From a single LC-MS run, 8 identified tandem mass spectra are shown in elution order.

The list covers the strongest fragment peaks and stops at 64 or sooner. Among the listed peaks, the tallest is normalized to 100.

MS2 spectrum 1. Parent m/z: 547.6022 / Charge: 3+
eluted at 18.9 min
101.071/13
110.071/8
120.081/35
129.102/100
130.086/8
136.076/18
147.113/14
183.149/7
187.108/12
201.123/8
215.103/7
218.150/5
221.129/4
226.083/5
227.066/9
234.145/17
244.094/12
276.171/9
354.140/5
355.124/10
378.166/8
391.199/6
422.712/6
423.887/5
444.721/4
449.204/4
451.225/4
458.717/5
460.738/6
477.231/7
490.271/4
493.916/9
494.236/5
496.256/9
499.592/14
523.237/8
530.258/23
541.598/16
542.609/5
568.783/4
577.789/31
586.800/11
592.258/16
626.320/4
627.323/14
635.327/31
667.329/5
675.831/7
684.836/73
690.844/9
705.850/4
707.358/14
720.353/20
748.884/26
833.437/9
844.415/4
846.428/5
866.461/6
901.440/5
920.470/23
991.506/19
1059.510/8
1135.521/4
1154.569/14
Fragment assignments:
ion	m/z
y1	147.113
y2	218.150
y4	523.237
y6	707.358
y7	844.415
y7++	422.712
y8	901.440
y8++	451.225
y10	1059.510
y10++	530.258
y11++	586.800
y12++	635.327
y12+++	423.887
b2	244.094
y1-H2O	129.102
y1-NH3	130.086
y2-NH3	201.123
y11-H2O++	577.789
y12-H2O++	626.320
y13-NH3++	690.844
b2-H2O	226.083
b2-NH3	227.066
b3-H2O	354.140
b3-NH3	355.124
b9-H2O++	458.717
b10-H2O++	494.236
a1	101.071
precursor-H2O+++	541.598
imm(H)	110.071
Suggested sequence: QDQPLGTGHAIMC[+71.0371]AK, 0.90
Source protein: Nucleotidyl transferase (Celly_1397, F0RHW0)

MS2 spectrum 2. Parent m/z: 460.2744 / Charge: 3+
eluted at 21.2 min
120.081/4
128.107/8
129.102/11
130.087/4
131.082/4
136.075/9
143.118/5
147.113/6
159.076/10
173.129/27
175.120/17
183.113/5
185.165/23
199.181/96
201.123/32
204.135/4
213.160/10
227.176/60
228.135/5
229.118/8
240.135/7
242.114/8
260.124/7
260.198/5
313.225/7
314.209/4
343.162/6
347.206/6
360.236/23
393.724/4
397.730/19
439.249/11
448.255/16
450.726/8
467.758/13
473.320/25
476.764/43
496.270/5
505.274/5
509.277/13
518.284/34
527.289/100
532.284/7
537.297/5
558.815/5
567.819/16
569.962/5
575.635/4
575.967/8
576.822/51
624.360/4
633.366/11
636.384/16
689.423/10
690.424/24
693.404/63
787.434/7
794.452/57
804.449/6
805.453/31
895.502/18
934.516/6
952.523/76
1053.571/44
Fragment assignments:
ion	m/z
y1	175.120
y3	360.236
y4	473.320
y5	636.384
y6	693.404
y6++	347.206
y7	794.452
y7++	397.730
y8	895.502
y8++	448.255
y9	952.523
y9++	476.764
y10	1053.571
y10++	527.289
y11++	576.822
y12++	633.366
b2	227.176
y8-H2O++	439.249
y9-H2O	934.516
y9-H2O++	467.758
y10-H2O++	518.284
y11-H2O++	567.819
y12-H2O++	624.360
a2	199.181
int(TG-CO)	131.082
int(TG)	159.076
int(VT-CO)	173.129
int(VT-H2O)	183.113
int(LV-CO)	185.165
int(VT)	201.123
int(LV)	213.160
int(TGT-H2O)	242.114
int(TGT)	260.124
int(LVT)	314.209
imm(Y)	136.075
Suggested sequence: ILVTGTTGYIGKR, 0.99
Molecular formula: C62H107N17O18
Precursor error: +2.4 ppm
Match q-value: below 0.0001
Source protein: NAD-dependent epimerase/dehydratase (Celly_3164, F0RE26)
Order taken from the database: G11-K12

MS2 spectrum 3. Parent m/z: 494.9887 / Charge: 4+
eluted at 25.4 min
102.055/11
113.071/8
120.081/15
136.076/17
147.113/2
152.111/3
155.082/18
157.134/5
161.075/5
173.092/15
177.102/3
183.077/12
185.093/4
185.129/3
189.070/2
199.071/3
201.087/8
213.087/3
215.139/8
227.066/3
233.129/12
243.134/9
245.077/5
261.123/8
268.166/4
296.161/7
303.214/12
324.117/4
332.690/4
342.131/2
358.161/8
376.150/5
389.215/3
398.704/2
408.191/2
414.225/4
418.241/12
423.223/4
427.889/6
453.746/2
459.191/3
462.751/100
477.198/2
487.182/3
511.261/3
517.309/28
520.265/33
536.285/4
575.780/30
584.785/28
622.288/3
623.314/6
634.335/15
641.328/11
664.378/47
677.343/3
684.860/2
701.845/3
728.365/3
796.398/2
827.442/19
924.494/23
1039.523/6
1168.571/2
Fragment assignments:
ion	m/z
y10++	634.335
y10+++	423.223
y11++	684.860
y12++	728.365
b2	189.070
a2	161.075
imm(E)	102.055
imm(F)	120.081
Suggested sequence: GMEGFSTPETHNKWSLR, 0.90
Molecular formula: C86H129N25O27S
Precursor error: +2.3 ppm
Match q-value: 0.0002
Source protein: Glutaryl-CoA dehydrogenase (Celly_1694, F0RAW2)
Order taken from the database: G1-M2, E3-F5, P8-R17

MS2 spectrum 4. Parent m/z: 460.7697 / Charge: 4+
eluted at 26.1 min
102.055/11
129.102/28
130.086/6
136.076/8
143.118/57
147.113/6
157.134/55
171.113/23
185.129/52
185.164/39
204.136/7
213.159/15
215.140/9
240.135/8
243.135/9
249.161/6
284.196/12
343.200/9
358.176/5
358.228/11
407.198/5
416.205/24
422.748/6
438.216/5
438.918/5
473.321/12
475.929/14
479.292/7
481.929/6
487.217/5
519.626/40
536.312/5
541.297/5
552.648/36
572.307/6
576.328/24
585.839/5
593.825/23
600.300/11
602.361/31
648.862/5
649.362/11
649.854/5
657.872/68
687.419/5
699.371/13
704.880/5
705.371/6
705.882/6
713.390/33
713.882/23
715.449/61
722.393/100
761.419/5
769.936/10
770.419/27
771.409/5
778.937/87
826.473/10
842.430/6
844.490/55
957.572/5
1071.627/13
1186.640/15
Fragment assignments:
ion	m/z
y1	147.113
y2	204.136
y4	473.321
y5	602.361
y6	715.449
y6++	358.228
y7	844.490
y7++	422.748
y8	957.572
y8++	479.292
y9	1071.627
y9++	536.312
y10	1186.640
y10++	593.825
y11++	657.872
y11+++	438.918
y12++	722.393
y12+++	481.929
y13++	778.937
y13+++	519.626
y14+++	552.648
y15+++	576.328
b2	185.129
b3	284.196
y1-H2O	129.102
y1-NH3	130.086
y7-H2O	826.473
y11-H2O++	648.862
y11-NH3++	649.362
y12-H2O++	713.390
y12-NH3++	713.882
y13-H2O++	769.936
y13-NH3++	770.419
a2	157.134
int(AV-CO)	143.118
int(AV)	171.113
int(VI-CO)	185.164
int(VI)	213.159
int(IE-CO)	215.140
int(IE)	243.135
int(EKDN)	487.217
imm(E)	102.055
Suggested sequence: IAVIEKDNIELERLGK, 0.99
Molecular formula: C81H142N22O26
Precursor error: +1.7 ppm
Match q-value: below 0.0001
Source protein: Elongation factor Ts (tsf, F0RC27)
Order taken from the database: R13-L14

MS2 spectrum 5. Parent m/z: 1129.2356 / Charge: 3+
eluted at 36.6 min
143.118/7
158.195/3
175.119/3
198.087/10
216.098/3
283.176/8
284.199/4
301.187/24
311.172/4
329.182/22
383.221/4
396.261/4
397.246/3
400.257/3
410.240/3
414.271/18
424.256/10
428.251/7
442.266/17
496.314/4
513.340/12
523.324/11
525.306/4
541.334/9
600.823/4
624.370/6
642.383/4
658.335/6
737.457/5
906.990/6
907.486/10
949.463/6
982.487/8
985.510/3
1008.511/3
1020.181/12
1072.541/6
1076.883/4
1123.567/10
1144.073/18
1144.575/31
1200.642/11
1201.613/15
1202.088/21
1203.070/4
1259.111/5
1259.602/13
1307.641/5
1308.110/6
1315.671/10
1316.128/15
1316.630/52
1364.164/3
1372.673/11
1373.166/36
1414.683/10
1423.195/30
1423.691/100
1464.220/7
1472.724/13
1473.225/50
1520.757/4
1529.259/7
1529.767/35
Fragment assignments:
ion	m/z
y1	175.119
y8	985.510
y9	1072.541
y10	1200.642
y10++	600.823
y11	1315.671
y11++	658.335
y15++	906.990
y20++	1144.073
y22++	1259.111
y23++	1316.128
y24++	1372.673
y25++	1423.195
y26++	1472.724
y27++	1529.259
b3	216.098
b4	329.182
b5	442.266
b6	541.334
b7	642.383
y24-NH3++	1364.164
y25-NH3++	1414.683
y26-NH3++	1464.220
y27-NH3++	1520.757
b3-H2O	198.087
b4-H2O	311.172
b5-H2O	424.256
b6-H2O	523.324
b7-H2O	624.370
b8-H2O	737.457
b26-H2O++	1373.166
a4	301.187
a5	414.271
a6	513.340
precursor-NH3+++	1123.567
int(GIL)	284.199
int(VTLN)	428.251
y15++ iso1	907.486
y20++ iso1	1144.575
y22++ iso1	1259.602
Suggested sequence: GTGILVTLNDDGTNSDRILDDKSAQYFSLTR, 0.90
Molecular formula: C144H233N41O53
Precursor error: +1.5 ppm
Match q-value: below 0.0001
Source protein: Amidohydrolase (Celly_0272, F0RH69)
Order taken from the database: G1-G3, G12-D16, R17-D20, A24-T30

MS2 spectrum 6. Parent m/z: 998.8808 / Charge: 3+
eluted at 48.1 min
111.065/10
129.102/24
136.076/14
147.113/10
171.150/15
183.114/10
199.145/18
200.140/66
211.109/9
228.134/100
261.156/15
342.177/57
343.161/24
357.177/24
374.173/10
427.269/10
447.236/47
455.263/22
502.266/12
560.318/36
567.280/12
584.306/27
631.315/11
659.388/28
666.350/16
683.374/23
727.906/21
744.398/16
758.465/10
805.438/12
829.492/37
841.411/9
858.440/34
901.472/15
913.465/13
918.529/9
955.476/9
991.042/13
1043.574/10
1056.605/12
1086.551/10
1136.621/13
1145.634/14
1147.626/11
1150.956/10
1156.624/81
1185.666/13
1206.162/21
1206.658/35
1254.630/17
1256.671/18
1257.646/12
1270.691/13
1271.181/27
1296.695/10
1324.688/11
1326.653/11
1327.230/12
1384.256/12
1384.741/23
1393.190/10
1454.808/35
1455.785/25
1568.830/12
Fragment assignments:
ion	m/z
y1	147.113
y2	261.156
y3	447.236
y4	560.318
y5	659.388
y6	758.465
y7	829.492
y10	1185.666
y13	1454.808
y13++	727.906
y14	1568.830
y18++	1043.574
y20++	1156.624
y21++	1206.162
y22++	1270.691
y23++	1327.230
y24++	1384.256
b2	228.134
b3	342.177
b4	455.263
b5	584.306
b6	683.374
y1-H2O	129.102
y20-H2O++	1147.626
b2-NH3	211.109
b5-NH3	567.280
b6-NH3	666.350
a2	200.140
a4	427.269
int(VV-CO)	171.150
int(VV)	199.145
int(NIE)	357.177
int(PEF)	374.173
int(PEFK)	502.266
int(PEFKEL)	744.398
y21++ iso1	1206.658
Suggested sequence: NLNIEVPEFKELNPTAENIAVVIWNK, 0.90
Molecular formula: C137H216N34O41
Precursor error: +11.5 ppm
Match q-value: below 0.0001
Source protein: 6-carboxy-5,6,7,8-tetrahydropterin synthase (Celly_0512, F0RA18)
Order taken from the database: N1-L2, P7-E8, F9-L12, P14-A16, E17-I19

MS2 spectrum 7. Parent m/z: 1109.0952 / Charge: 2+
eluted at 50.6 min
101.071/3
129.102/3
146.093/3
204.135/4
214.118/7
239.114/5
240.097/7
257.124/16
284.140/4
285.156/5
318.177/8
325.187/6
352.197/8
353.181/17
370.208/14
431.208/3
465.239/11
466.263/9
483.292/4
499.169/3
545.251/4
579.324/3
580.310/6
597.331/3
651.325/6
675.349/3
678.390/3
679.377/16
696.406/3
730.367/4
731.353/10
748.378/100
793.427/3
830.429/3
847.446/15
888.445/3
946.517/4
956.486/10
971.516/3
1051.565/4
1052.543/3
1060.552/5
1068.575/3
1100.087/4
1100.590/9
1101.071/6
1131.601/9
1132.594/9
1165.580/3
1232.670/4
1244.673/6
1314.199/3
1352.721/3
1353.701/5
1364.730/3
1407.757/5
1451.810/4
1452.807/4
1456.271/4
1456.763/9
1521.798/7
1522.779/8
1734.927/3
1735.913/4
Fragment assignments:
ion	m/z
y2	204.135
y3	318.177
y4	465.239
y5	651.325
y6	748.378
y7	847.446
y8	946.517
y9	1060.552
y10	1131.601
y11	1244.673
y12	1407.757
y13	1521.798
y15	1734.927
b2	257.124
b3	370.208
b4	483.292
b5	597.331
b6	696.406
y1-H2O	129.102
y6-NH3	731.353
y7-NH3	830.429
b2-H2O	239.114
b2-NH3	240.097
b3-H2O	352.197
b3-NH3	353.181
b4-NH3	466.263
b5-H2O	579.324
b5-NH3	580.310
b6-H2O	678.390
b6-NH3	679.377
b7-NH3	793.427
b8-NH3	956.486
b9-H2O	1068.575
b12-H2O	1352.721
b12-NH3	1353.701
b13-H2O	1451.810
b13-NH3	1452.807
b15-NH3	1735.913
a1	101.071
precursor-H2O++	1100.087
precursor-NH3++	1100.590
int(NV)	214.118
int(PW)	284.140
int(ANV)	285.156
int(PWF)	431.208
int(PWFN)	545.251
Suggested sequence: QQIINVNYIANVVPWFNGK, 0.99
Molecular formula: C104H157N27O27
Precursor error: +0.7 ppm
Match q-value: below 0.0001
Source protein: Two component transcriptional regulator, LytTR family (Celly_2119, F0REG5)
Order taken from the database: G18-K19

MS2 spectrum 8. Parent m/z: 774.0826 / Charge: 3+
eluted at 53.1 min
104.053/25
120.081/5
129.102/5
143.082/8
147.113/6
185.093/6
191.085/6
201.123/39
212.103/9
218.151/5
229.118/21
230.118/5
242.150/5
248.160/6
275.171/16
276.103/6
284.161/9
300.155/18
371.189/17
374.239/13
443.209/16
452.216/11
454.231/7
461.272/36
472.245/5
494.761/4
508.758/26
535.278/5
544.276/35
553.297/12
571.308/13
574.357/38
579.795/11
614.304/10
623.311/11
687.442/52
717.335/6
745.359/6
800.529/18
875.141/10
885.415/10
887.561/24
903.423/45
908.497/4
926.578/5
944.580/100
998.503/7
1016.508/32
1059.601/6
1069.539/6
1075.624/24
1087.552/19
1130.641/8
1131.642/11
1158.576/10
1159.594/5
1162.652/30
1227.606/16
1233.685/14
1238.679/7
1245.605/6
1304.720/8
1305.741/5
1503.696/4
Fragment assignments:
ion	m/z
y1	147.113
y2	218.151
y3	275.171
y4	374.239
y5	461.272
y6	574.357
y7	687.442
y8	800.529
y9	887.561
y10	944.580
y11	1075.624
y12	1162.652
y13	1233.685
y14	1304.720
b2	185.093
b3	284.161
b4	371.189
b5	472.245
b6	571.308
b7	745.359
b9	903.423
b10	1016.508
b11	1087.552
b12	1158.576
b13	1245.605
y1-H2O	129.102
y2-NH3	201.123
y10-H2O	926.578
b5-H2O	454.231
b6-H2O	553.297
b9-H2O	885.415
b10-H2O	998.503
b11-H2O	1069.539
b13-H2O	1227.606
int(AA)	143.082
int(GLA)	242.150
int(C[+71.0371]T)	276.103
imm(M)	104.053
Suggested sequence: SPVSTVC[+71.0371]TGLAASMGSILLSVGAK, 0.85
Source protein: ATP-dependent Clp protease proteolytic subunit (clpP, F0RAN7)

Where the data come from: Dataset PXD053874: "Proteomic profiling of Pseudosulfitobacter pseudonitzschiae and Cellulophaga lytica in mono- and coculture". Species listed for the study: Cellulophaga lytica and Pseudosulfitobacter pseudonitzschiae. Recorded for this sample: material: cells from agar colonies; medium: RMAR agar (1.2% agar). Protease: trypsin. The fragmentation method was HCD, and the measurements were made on Orbitrap Exploris 480.